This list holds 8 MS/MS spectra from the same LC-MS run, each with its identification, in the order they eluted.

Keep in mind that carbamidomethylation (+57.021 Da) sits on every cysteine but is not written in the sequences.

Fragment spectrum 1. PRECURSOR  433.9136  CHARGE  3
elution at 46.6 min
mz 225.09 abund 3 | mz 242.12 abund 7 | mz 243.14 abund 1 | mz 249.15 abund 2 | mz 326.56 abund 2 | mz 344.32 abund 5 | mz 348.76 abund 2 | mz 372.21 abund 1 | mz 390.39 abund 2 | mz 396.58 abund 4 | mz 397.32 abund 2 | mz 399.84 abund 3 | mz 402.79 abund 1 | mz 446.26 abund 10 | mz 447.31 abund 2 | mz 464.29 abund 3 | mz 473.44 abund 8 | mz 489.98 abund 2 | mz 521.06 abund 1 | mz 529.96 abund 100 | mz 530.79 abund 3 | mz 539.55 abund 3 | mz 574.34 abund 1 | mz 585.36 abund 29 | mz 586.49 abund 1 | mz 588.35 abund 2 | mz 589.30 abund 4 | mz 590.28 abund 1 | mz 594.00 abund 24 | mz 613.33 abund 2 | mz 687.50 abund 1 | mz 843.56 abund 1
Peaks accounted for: y4 446.26, y5 +K 574.34, y6++ +I 344.32, y8++ +EE 473.44, y9++ +L 529.96, y10++ +Q 594.00, b2 +IQ 242.12, b5 +LEE 613.33, y7-H2O++ 399.84, y8-H2O++ 464.29, b2-NH3 225.09, y4 M+1 447.31
Top hit: IQLEEIKPSSR [confident, 99%]
Elemental formula: C56H98N16O19
Bonds covered: 6 of 10
Measured neutral mass: 1298.719 Da

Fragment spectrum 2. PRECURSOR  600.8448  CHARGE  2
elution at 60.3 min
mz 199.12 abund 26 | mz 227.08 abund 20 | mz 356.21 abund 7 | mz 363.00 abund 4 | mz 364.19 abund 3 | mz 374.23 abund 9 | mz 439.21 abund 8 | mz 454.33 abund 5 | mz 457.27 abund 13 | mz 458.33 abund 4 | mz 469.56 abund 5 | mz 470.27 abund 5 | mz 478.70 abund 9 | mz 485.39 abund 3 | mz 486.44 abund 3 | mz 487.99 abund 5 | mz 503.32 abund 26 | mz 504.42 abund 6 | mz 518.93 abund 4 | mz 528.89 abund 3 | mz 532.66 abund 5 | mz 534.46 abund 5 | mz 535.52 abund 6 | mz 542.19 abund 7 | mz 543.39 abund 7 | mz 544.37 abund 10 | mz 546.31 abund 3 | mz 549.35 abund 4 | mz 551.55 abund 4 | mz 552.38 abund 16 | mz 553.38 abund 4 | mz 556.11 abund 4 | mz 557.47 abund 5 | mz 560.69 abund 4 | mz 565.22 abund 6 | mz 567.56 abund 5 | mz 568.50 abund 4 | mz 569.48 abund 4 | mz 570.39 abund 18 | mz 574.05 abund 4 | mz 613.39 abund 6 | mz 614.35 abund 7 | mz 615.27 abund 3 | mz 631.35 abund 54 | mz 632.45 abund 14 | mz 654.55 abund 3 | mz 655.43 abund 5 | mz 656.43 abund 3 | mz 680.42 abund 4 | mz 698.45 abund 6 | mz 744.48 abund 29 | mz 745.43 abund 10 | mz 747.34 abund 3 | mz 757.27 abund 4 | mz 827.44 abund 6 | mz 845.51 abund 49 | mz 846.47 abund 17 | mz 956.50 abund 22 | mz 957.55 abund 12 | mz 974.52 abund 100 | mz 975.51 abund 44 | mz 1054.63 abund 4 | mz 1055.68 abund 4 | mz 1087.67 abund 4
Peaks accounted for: y3 +NLK 374.23, y4 +E 503.32, y5 +Q 631.35, y6 +L 744.48, y7 +T 845.51, y8 +E 974.52, y9 +I 1087.67, y9++ 544.37, b2 +LI 227.08, b4 +ET 457.27, b5 +L 570.39, b6 +Q 698.45, b9 +ENL 1054.63, y5-H2O 613.39, y5-NH3 614.35, y8-H2O 956.50, b4-H2O 439.21, b5-H2O 552.38, b6-H2O 680.42, a2 199.12, b4 M+1 458.33, y4 M+1 504.42, b5-H2O M+1 553.38, y5-NH3 M+1 615.27, y5 M+1 632.45, y6 M+1 745.43, y7 M+1 846.47, y8-H2O M+1 957.55, y8 M+1 975.51
Top hit: LIETLQENLK [confident, 99%]
Elemental formula: C53H93N13O18
Bonds covered: 8 of 9
Measured neutral mass: 1199.675 Da

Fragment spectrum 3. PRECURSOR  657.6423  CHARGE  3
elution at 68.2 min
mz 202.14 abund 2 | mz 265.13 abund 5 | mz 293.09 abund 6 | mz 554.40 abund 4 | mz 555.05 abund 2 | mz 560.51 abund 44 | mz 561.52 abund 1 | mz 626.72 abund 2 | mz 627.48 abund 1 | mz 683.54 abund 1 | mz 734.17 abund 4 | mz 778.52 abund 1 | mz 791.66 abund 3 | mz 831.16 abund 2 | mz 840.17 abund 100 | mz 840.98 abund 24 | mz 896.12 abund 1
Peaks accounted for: y12++ 734.17, y13++ +D 791.66, y14++ +P 840.17, y14+++ 560.51, b2 +YE 293.09, y14-H2O++ 831.16, y14-H2O+++ 554.40, a2 265.13
Top hit: YEPDTISSYHFLNQEK [fairly confident, 90%]
Elemental formula: C89H127N21O30
Bonds covered: 3 of 15
Measured neutral mass: 1969.905 Da

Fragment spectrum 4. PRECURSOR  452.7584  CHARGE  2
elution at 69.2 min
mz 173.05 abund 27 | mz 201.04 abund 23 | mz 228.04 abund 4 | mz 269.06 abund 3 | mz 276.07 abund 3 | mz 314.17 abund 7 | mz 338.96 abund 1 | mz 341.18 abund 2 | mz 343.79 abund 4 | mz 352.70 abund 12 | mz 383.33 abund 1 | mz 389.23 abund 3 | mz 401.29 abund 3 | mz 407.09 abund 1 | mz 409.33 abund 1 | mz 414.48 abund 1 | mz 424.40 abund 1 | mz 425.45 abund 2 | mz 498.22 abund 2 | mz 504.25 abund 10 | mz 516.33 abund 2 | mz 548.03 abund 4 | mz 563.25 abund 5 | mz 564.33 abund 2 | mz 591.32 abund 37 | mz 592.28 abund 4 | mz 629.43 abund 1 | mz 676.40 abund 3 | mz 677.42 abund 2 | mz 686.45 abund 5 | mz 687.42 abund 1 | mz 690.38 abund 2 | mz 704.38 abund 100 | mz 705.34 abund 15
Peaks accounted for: y2 +TR 276.07, y3 +I 389.23, y4 +D 504.25, y5 +S 591.32, y6 +L 704.38, y6++ 352.70, b2 +SI 201.04, b3 +L 314.17, b4 +S 401.29, y6-H2O 686.45, y6-H2O++ 343.79, b5-H2O 498.22, a2 173.05, y5 M+1 592.28, y6 M+1 705.34
Top hit: SILSDITR [confident, 99%]
Elemental formula: C38H69N11O14
Bonds covered: 5 of 7
Measured neutral mass: 903.502 Da

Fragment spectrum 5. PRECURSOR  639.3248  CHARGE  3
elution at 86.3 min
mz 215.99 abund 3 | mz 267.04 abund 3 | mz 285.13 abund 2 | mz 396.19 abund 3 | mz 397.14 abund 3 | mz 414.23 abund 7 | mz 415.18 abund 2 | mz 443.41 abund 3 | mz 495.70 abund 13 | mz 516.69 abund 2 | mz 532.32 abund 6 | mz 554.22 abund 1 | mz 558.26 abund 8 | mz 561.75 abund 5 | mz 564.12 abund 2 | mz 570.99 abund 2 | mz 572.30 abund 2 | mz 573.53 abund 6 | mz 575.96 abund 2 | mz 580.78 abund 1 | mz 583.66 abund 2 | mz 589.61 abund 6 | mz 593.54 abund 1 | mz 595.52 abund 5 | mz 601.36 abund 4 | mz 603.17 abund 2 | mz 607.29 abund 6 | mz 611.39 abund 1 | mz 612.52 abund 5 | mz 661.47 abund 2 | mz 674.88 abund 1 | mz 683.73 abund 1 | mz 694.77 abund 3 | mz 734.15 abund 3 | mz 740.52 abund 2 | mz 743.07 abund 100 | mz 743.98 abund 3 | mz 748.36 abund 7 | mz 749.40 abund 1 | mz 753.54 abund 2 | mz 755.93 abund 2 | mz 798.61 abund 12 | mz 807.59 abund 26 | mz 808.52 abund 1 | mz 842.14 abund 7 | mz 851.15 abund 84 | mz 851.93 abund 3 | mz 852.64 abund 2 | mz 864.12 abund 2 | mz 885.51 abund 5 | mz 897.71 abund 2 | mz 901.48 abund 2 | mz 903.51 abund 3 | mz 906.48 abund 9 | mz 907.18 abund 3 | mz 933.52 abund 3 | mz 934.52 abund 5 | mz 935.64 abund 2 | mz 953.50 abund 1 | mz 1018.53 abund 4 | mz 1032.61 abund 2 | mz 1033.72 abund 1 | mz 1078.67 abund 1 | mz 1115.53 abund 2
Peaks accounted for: y4 532.32, y5 +E 661.47, y6 +S 748.36, y7 +H 885.51, y8 +F 1032.61, y9++ +I 573.53, y12++ +PLE 743.07, y12+++ 495.70, y13++ +E 807.59, y14++ +S 851.15, b2 +NT 215.99, y13-H2O++ 798.61, b4-H2O 414.23, y6 M+1 749.40, y8 M+1 1033.72
Top hit: NTSEPLEIFHSEPFIR [confident, 99%]
Elemental formula: C87H130N22O27
Bonds covered: 9 of 15
Measured neutral mass: 1914.953 Da

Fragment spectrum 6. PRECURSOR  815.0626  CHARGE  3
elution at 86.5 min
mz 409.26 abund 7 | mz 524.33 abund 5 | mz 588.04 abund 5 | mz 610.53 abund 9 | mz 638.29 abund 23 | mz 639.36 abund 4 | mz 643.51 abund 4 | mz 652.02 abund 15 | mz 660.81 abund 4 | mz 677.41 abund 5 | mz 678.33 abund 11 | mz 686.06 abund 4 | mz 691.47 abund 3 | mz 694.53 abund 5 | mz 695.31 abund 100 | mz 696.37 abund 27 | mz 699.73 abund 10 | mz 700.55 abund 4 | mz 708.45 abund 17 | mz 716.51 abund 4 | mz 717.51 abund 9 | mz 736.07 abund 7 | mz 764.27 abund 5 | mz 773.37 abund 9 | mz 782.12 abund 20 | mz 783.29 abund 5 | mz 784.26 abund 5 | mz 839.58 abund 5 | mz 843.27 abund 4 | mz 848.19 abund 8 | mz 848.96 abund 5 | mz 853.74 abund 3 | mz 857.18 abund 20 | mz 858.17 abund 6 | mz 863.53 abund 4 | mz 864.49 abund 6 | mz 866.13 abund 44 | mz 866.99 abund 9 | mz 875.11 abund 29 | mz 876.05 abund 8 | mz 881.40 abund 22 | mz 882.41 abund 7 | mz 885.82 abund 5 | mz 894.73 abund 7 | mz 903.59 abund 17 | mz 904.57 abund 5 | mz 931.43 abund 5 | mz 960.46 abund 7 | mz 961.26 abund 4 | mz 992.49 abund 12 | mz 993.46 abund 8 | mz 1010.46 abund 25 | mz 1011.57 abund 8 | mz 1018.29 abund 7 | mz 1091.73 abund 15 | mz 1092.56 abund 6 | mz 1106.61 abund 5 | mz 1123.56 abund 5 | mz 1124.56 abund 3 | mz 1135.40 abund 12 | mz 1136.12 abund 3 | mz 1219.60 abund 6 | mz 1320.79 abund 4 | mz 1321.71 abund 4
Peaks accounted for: y3 +FSR 409.26, y4 +D 524.33, y5 +N 638.29, y6 +G 695.31, y8 +SV 881.40, y9 +E 1010.46, y10 +I 1123.56, b7 716.51, b9 +FE 992.49, b11 +NL 1219.60, b11++ 610.53, b16++ 875.11, b17++ +G 903.59, b18++ +N 960.46, b20++ +DF 1091.73, b21++ +S 1135.40, y6-NH3 678.33, b12-H2O++ 652.02, b13-H2O++ 708.45, b16-H2O++ 866.13, b13++ or y13-H2O++ 717.51, b14-NH3++ or b14-H2O++ 773.37, b14++ or y14-H2O++ 782.12, y5 M+1 639.36, y6 M+1 696.37, y8 M+1 882.41, y9 M+1 1011.57, y10 M+1 1124.56
Top hit: KIDGSTNFENLTIESVGNDFSR [confident, 99%]
Elemental formula: C104H163N29O39
Bonds covered: 12 of 21
Measured neutral mass: 2442.166 Da

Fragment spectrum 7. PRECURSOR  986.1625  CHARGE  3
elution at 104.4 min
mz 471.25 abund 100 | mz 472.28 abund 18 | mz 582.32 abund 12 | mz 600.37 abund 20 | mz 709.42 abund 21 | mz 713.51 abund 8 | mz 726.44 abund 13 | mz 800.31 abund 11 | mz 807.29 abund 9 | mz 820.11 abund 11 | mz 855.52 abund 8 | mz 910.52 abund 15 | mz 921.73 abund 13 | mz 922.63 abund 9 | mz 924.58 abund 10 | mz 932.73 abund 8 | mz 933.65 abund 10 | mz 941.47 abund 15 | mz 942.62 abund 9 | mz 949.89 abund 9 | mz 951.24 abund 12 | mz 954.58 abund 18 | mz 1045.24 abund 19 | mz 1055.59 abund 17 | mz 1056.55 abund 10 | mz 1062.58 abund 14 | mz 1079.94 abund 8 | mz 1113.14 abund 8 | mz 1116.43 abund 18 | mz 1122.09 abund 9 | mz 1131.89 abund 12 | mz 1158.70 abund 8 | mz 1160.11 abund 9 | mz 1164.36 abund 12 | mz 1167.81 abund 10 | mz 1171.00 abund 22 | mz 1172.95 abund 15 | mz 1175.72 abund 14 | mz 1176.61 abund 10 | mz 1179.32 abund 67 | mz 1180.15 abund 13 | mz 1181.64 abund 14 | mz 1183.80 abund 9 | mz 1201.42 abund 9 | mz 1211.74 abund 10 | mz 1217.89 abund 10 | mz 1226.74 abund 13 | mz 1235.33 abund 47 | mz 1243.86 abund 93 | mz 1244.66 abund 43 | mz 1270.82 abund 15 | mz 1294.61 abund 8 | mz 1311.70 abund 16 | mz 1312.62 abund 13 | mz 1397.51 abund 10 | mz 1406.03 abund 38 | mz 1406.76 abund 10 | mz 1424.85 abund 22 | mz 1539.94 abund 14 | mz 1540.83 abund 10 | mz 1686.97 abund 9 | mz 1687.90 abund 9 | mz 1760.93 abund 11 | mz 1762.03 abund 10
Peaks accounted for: y4 471.25, y5 +E 600.37, y6 +L 713.51, y8 +NN 941.47, y9 +N 1055.59, y10 +Q 1183.80, y11 +S 1270.82, y19++ 1116.43, y20++ +L 1172.95, b7 726.44, b9 +NN 954.58, b12 +DLE 1311.70, b13 +L 1424.85, b14 +D 1539.94, b15 +F 1686.97, b21++ 1179.32, b22++ +E 1243.86, b25++ +PNI 1406.03, y5-H2O 582.32, y8-NH3 924.58, b12-NH3 1294.61, b13-H2O 1406.76, b7-NH3 or y12++ 709.42, y4 M+1 472.28, y8 M+1 942.62, y9 M+1 1056.55, b12 M+1 1312.62, b14 M+1 1540.83, b15 M+1 1687.90
Top hit: NALNSLLNNDLELDFSQNNNLEPNIK [confident, 99%]
Elemental formula: C126H202N36O46
Bonds covered: 14 of 25
Measured neutral mass: 2955.466 Da

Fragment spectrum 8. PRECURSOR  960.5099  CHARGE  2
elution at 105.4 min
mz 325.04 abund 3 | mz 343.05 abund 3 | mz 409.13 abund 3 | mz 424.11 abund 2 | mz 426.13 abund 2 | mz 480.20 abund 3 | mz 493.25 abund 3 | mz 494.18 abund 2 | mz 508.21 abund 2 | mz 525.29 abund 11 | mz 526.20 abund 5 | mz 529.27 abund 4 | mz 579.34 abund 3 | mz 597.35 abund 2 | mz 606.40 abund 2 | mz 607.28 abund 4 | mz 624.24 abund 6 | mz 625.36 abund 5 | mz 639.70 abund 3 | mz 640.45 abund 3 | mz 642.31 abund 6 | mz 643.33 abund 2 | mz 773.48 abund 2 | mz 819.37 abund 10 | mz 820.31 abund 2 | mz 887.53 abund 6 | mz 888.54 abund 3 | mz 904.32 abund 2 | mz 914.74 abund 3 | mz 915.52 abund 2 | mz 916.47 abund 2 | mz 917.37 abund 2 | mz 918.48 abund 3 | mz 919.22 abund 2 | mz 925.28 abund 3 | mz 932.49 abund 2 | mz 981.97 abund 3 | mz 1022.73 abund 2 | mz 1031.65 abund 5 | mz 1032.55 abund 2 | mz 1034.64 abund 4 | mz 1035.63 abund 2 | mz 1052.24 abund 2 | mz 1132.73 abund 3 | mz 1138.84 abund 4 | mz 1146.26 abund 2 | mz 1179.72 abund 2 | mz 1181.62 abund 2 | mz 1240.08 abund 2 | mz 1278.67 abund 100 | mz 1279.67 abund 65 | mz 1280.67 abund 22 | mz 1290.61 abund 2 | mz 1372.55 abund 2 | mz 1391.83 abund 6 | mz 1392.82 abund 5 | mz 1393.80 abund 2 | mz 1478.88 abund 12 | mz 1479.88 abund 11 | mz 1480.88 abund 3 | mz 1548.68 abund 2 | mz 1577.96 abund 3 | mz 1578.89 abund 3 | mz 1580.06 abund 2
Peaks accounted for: y7 773.48, y8 +N 887.53, y9 +F 1034.64, y10 +F 1181.62, y11 +P 1278.67, y13 +SL 1478.88, y14 +V 1577.96, b5 529.27, b6 +L 642.31, b6 M+1 643.33, y8 M+1 888.54, y9 M+1 1035.63, y11 M+1 1279.67, y13 M+1 1479.88, y14 M+1 1578.89
Top hit: ENVVSLPFFNEDGVILK [confident, 99%]
Elemental formula: C89H138N20O27
Bonds covered: 8 of 16
Measured neutral mass: 1919.005 Da

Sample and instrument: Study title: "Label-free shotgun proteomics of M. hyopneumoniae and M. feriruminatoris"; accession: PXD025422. Species in the dataset: Mesomycoplasma hyopneumoniae 232 and Mycoplasma feriruminatoris. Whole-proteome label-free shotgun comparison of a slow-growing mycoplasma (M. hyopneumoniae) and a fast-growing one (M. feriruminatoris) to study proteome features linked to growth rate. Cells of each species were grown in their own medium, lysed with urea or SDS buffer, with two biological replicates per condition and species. Recorded for this sample: strain: 232; material: cells; medium: Hayflick medium without glucose with 0.5% sodium pyruvate; time: 48 h growth. Cleavage enzyme: trypsin. Fragmentation was carried out by CID, with LTQ Orbitrap Velos as the instrument. Fragment masses are of low resolution, good to about 0.5 m/z.